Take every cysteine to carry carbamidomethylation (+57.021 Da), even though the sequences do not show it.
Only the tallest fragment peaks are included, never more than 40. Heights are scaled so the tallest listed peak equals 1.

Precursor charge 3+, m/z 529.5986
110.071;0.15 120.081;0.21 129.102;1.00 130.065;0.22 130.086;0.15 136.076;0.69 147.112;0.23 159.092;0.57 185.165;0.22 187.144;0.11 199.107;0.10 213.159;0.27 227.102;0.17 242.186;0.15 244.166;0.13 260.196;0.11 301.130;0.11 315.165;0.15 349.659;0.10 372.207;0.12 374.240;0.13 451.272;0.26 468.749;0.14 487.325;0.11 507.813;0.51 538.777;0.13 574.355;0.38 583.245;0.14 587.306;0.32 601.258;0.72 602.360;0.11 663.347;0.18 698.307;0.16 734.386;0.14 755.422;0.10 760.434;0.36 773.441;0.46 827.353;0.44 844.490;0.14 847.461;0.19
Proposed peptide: AEREDPEWSLNIK - 99%
Calculated mass: 1585.7736 Da | Share of listed intensity explained: 52% | Cleavages seen: 8 of 12 | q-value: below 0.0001 | Protein match: Vitellogenin (NEMVEDRAFT_v1g205229, A7S177) | Position in protein: 192-204 | Taxon: Nematostella vectensis | Neutral mass: 1585.774 Da
Fragment assignments:
mz,ion
129.102,y1-H2O
130.086,y1-NH3
147.112,y1
159.092,W immonium
242.186,y2-H2O
244.166,y4²⁺
260.196,y2
301.130,b5²⁺
315.165,internal SLN
349.659,b6²⁺
372.207,y6-NH3²⁺
374.240,y3
487.325,y4
574.355,y5
583.245,b5-H2O
601.258,b5
698.307,b6
760.434,y6
827.353,b7

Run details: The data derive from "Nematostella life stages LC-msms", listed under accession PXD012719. The biological material was derived from Nematostella vectensis. Proteins were cut into peptides with trypsin. Spectra were recorded on Q Exactive using HCD fragmentation.